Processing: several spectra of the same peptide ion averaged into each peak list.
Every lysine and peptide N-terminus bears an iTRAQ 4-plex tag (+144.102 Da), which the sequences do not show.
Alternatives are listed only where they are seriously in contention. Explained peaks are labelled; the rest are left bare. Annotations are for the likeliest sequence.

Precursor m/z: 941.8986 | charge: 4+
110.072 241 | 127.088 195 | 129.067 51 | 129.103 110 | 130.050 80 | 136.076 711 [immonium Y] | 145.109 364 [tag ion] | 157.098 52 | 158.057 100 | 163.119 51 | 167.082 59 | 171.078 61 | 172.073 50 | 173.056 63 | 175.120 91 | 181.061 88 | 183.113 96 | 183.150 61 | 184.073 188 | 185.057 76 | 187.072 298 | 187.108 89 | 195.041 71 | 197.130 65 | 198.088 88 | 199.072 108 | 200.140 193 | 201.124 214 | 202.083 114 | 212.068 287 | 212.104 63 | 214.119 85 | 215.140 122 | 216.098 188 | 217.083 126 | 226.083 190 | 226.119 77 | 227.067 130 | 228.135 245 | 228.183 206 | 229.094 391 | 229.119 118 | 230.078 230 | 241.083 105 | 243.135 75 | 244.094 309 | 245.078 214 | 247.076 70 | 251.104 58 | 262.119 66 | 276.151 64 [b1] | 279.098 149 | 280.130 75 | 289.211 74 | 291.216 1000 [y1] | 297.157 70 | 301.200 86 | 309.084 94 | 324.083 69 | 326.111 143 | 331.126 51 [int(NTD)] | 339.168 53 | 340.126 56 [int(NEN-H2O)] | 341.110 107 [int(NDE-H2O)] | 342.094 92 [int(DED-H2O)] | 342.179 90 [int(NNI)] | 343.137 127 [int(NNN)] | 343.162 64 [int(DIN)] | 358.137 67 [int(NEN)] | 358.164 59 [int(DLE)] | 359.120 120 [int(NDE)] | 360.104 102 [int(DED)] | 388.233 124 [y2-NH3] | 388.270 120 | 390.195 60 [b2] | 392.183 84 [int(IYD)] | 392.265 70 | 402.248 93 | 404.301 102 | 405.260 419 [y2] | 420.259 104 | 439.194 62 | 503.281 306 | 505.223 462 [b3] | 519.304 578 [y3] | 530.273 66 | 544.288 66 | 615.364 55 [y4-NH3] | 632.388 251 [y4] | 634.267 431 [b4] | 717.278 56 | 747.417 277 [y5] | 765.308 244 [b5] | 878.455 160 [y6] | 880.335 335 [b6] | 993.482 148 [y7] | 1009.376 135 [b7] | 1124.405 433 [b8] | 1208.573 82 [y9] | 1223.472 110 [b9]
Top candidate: MNDEMDEDVNNNIYDLEDNENTDMDINNK (confident, 99%)
Mods: only the fixed ones | Calculated mass: 3763.5651 Da

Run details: This sample is of Plasmodium falciparum origin. How were the ions fragmented? By HCD.